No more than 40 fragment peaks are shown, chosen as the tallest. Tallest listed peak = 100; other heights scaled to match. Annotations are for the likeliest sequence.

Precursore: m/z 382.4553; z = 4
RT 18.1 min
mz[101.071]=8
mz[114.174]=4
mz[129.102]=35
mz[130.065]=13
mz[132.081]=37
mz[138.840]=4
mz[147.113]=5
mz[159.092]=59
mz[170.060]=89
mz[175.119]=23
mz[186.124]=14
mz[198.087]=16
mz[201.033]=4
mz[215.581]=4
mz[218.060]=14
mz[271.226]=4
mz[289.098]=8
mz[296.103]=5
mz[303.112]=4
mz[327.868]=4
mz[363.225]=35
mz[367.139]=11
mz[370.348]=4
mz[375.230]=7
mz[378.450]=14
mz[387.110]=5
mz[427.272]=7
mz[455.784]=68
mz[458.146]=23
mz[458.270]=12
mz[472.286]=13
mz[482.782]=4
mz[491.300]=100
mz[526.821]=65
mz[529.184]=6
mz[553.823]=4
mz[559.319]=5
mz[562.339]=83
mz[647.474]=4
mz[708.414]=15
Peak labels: y9(2+) (491.300) | y11(2+) (562.339) | y8(2+) (455.784) | y10(2+) (526.821) | imm W (159.092) | y6(2+) (363.225) | y1 (175.119) | y6-NH3 (708.414) | int. GK (186.124) | int. GC(cam) (218.060) | y4 (472.286) | int. GC(cam)A (289.098) | y7(2+) (427.272) | y3 (375.230) | y11-NH3(2+) (553.823) | y9-NH3(2+) (482.782) | int. C(cam)AA (303.112) | y9(3+) (327.868)
Peptide matches:
  WGC(cam)AAAGKPRPTVR (99%)
Modifications: carbamidomethylation on C3
Mass error: -1.0 ppm
Share of listed intensity explained: 63%
Source protein: Contactin-2 (CNTN2, Q02246)
Taxon: Homo sapiens
Stretches of unproven order: W1-C3, P9-R10, T12-V13

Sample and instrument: Source species: Homo sapiens. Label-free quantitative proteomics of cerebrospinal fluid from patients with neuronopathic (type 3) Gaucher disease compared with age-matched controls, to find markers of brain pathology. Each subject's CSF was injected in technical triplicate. Experimental condition: material: cerebrospinal fluid; method: label-free nanoLC-MS/MS, Q Exactive DDA Top12. Fragment ions were generated by HCD.